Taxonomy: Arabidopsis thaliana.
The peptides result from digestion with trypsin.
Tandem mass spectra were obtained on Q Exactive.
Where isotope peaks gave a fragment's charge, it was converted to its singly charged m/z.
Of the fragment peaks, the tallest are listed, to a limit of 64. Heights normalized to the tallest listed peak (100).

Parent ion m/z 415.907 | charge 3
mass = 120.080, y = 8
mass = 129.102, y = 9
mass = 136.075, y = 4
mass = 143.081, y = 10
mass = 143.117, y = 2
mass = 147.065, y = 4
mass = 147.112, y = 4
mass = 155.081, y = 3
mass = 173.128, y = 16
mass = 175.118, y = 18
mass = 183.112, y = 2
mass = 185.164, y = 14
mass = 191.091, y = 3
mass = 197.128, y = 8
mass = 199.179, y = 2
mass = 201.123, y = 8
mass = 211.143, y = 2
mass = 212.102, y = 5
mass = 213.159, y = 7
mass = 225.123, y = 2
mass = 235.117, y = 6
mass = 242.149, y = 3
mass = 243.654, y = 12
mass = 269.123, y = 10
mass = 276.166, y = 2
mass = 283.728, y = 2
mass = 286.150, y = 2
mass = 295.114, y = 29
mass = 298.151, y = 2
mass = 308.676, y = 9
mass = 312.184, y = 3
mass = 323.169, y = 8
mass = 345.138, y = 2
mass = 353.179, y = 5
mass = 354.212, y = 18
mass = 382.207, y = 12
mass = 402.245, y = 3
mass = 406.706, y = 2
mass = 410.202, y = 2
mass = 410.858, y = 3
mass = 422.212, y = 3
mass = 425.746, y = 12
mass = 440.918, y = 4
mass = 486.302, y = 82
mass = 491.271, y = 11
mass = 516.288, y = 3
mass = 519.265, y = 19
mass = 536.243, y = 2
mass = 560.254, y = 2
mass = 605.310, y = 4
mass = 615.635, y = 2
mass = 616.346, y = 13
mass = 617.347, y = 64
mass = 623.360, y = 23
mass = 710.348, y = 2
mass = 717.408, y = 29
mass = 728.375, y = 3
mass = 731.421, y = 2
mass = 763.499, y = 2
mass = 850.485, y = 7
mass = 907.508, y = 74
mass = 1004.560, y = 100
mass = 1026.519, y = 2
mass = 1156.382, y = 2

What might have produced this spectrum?
  AAVPGGGLHPITR (0.99)

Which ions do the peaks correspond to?
143.081 (b2), 155.081 (internal-PG), 175.118 (y1), 197.128 (internal-VP), 211.143 (internal-PI), 212.102 (internal-PGG), 235.117 (internal-HP), 242.149 (b3), 243.654 (y4^2), 269.123 (internal-PGGG), 276.166 (y2), 312.184 (y5^2), 382.207 (internal-PGGGL), 425.746 (y8^2), 486.302 (y4), 519.265 (internal-PGGGLH), 850.485 (y8), 907.508 (y9), 1004.560 (y10)

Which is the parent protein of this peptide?
Exocyst complex component EXO70B1 (EXO70B1, Q9FGH9), residues 391 to 403.

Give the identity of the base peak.
m/z: 1004.560 | Ion: y10 | Description: the last 10 residues (PGGGLHPITR), charge 1+